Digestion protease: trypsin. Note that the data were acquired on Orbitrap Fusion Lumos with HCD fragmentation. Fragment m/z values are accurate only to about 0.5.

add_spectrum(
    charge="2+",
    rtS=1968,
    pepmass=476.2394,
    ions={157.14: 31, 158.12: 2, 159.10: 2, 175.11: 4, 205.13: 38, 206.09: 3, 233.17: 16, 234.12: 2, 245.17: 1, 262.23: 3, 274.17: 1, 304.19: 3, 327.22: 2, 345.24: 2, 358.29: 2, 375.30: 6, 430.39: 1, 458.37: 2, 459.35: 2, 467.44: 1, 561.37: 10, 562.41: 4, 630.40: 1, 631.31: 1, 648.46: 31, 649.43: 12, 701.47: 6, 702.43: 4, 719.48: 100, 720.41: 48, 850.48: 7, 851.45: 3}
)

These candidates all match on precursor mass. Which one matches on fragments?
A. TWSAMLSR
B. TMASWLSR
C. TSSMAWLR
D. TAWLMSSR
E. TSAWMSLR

B
The b and y ion matches total 4 for A, 9 for B, 2 for C, 3 for D and 3 for E.

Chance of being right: 99%
Peaks accounted for:
y6+: 719.48
y6+ iso1: 720.41
a2+: 205.13
y1-H2O+: 157.14
y5+: 648.46
b2+: 233.17
y5+ iso1: 649.43
y4+: 561.37
y7+: 850.48
y3+: 375.30
y6-H2O+: 701.47
y4+ iso1: 562.41
y1+: 175.11
y7+ iso1: 851.45
y2+: 262.23
b3+: 304.19
y5-H2O+: 630.40